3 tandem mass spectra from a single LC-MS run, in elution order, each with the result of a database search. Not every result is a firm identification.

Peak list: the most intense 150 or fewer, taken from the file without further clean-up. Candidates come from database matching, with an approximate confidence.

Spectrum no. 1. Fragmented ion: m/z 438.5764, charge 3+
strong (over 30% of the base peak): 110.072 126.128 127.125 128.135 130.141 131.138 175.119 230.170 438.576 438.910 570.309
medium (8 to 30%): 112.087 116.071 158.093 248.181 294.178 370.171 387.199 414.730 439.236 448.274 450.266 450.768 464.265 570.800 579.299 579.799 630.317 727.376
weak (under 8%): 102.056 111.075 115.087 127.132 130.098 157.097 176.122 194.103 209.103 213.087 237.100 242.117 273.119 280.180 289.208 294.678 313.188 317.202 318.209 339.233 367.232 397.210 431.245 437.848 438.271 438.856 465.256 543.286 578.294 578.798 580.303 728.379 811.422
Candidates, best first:
1) (tmt)-SNRPSGVPDR | near certain
Formula: C51[13C]4H93N18[15N]O18; Cleavages seen: 8 of 9; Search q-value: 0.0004; Cleavage: one end was not made by the enzyme
Interpreted peaks: immonium R-NH3 112.087, tag reporter 126.128, tag reporter 127.125, tag reporter 127.132, tag reporter 128.135, tag reporter 130.141, tag reporter 131.138, GV internal 157.097, y1-NH3 158.093, y1 175.119, y1 13C 176.122, y3++ 194.103, PD internal 213.087, intact tag 230.170, y2-NH3 273.119, a1 289.208, b3++ 294.178, b3++ 13C 294.678, b1 317.202, y3-NH3 370.171, y3 387.199, b6++ 414.730, b2 431.245, prec+++ 438.576, prec+++ 13C 438.910, b7++ 464.265, y5 543.286, b9++ 570.309, y6 630.317, y7 727.376, y7 13C 728.379, b6-NH3 811.422

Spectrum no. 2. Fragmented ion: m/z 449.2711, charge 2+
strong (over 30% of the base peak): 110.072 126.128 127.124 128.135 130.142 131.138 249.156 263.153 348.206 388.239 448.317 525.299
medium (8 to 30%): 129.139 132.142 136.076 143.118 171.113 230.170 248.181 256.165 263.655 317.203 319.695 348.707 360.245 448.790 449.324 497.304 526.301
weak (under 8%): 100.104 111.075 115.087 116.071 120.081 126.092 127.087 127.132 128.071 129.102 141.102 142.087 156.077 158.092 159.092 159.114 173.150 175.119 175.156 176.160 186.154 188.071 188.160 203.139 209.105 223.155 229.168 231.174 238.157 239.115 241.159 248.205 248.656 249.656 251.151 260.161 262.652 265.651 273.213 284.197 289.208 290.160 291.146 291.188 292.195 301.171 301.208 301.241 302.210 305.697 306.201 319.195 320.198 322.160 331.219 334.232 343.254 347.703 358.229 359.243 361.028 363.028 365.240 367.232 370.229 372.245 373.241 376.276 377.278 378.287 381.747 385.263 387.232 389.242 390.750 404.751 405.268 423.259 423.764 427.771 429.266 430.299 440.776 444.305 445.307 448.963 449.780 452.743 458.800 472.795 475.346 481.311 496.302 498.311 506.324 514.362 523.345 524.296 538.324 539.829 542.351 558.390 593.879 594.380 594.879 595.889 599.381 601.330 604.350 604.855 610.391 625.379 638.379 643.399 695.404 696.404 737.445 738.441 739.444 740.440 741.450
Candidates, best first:
1) (tmt)-SAHLGLA | very likely
Formula: C37[13C]4H69N10[15N]O11; Cleavages seen: 6 of 6; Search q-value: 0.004; Organism: Felis catus; Cleavage: one end was not made by the enzyme
Interpreted peaks: immonium H 110.072, immonium H 13C 111.075, tag reporter 126.128, tag reporter 127.124, tag reporter 127.132, tag reporter 128.135, tag reporter 129.139, tag reporter 130.142, tag reporter 131.138, tag reporter 13C 132.142, LG-CO internal 143.118, LG internal 171.113, y2 203.139, AH internal 209.105, HL-CO internal 223.155, intact tag 230.170, intact tag 13C 231.174, HL internal 251.151, y3 260.161, LGL internal 284.197, a1 289.208, b1 317.203, b4++ 319.695, b4++ 13C 320.198, b5++ 348.206, b5++ 13C 348.707, a2 360.245, b2-H2O 370.229, y4 373.241, b2 388.239, b2 13C 389.242, b6++ 404.751, a3 497.304, a3 13C 498.311, b3 525.299, b3 13C 526.301, a4 610.391, b4 638.379, b5 695.404, b5 13C 696.404

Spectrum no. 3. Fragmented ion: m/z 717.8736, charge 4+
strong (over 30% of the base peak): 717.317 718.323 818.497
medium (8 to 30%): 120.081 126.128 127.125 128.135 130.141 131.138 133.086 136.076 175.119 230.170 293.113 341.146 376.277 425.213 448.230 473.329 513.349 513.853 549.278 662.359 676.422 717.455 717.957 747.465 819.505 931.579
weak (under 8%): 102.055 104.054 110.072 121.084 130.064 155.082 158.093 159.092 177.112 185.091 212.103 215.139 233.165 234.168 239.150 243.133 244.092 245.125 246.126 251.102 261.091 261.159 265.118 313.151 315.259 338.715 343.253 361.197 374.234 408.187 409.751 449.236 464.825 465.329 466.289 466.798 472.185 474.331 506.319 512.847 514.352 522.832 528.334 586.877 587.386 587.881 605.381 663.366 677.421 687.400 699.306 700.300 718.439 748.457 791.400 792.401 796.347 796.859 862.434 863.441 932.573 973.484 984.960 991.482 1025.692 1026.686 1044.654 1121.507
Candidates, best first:
1) (tmt)-LYVAAAIIESP(ox)GGEMEEAELTSWR isolated at M+1 | toss-up
2) (tmt)-LYVAAAIIESPGGEM(ox)EEAELTSWR isolated at M+1 | toss-up
The peaks do not settle the modification site.
Organism: Felis catus
Interpreted peaks for the leading candidate: immonium E 102.055, immonium M 104.054, tag reporter 126.128, tag reporter 127.125, tag reporter 128.135, tag reporter 130.141, tag reporter 131.138, immonium Y 136.076, y1-NH3 158.093, immonium W 159.092, y1 175.119, LT internal 215.139, intact tag 230.170, IE internal 243.133, GGE internal 244.092, EM internal 261.091, a1 315.259, b1 343.253, y2 361.197, y3 448.230, y3 13C 449.236, b2 506.319, y4 549.278, b3 605.381, y5 662.359, y5 13C 663.366, b4 676.422, b4 13C 677.421, b5 747.465, y6 791.400, y6 13C 792.401, b6 818.497, b6 13C 819.505, y7 862.434, y7 13C 863.441, b7 931.579, y8-H2O 973.484, y8 991.482, b8 1044.654

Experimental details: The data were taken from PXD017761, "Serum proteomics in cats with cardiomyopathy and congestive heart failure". The sample was taken from Felis catus. Experimental condition: material: serum. The peptides result from digestion with trypsin. The instrument was Q Exactive.